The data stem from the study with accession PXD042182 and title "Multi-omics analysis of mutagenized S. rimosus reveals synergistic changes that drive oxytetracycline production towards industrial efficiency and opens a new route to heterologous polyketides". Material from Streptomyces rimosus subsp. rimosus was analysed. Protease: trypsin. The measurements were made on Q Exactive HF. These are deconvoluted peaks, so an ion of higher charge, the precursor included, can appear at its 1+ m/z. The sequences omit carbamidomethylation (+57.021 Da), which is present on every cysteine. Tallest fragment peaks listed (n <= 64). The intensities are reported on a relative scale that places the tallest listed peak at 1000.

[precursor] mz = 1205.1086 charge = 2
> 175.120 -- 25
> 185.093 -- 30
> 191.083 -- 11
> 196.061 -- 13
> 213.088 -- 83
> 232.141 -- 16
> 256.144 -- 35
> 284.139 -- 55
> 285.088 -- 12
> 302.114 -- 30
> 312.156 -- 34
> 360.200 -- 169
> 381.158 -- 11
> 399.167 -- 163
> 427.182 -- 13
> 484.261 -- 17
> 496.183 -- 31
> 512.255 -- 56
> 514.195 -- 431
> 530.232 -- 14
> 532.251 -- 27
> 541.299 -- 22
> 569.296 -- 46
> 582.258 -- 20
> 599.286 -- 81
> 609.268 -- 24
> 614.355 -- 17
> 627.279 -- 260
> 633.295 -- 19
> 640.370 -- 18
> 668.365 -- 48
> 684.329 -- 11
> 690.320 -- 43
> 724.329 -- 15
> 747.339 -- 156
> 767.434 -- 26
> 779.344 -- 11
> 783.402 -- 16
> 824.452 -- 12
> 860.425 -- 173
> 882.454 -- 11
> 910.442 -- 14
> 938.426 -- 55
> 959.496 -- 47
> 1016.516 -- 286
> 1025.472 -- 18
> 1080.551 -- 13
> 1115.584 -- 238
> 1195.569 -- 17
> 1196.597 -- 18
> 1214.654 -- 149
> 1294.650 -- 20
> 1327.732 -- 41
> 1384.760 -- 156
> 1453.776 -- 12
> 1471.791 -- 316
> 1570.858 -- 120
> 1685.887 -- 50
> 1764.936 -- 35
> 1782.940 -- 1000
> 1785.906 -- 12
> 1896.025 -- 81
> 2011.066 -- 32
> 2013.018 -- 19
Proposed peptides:
#1 DPWDLPDVSGLVVGVLGGTGDQGR (0.99)
Modified residues: none
Chemical formula: C105H165N29O36
Error: +2.3 ppm
Matched intensity: 92%
Backbone bonds with an ion: 21 of 23
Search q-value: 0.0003
Neutral mass: 2408.203 Da
Peak annotations: 1782.94 (y19) | 514.20 (b4) | 1471.79 (y16) | 1016.52 (y11) | 627.28 (b5) | 1115.58 (y12) | 860.43 (y9) | 360.20 (y3) | 399.17 (b3) | 747.34 (y8) | 1384.76 (y15) | 1214.65 (y13) | 1570.86 (y17) | 213.09 (b2) | 1896.03 (y20) | 599.29 (a5) | 512.26 (internal PWDL) | 938.43 (b8) | 284.14 (internal PW) | 1685.89 (y18) | 959.50 (y10) | 569.30 (internal PDVSGL) | 690.32 (y7) | 1327.73 (y14) | 1764.94 (y19-H2O) | 256.14 (internal PW-CO) | 312.16 (internal PDV) | 2011.07 (y21) | 496.18 (b4-H2O) | 302.11 (internal WD) | 185.09 (a2) | 532.25 (y5) | 175.12 (y1) | 609.27 (b5-H2O) | 633.30 (y6) | 1196.60 (precursor-NH3(2+)) | 1195.57 (b11) | 232.14 (y2) | 724.33 (b6) | 1453.78 (y16-H2O) | 381.16 (b3-H2O)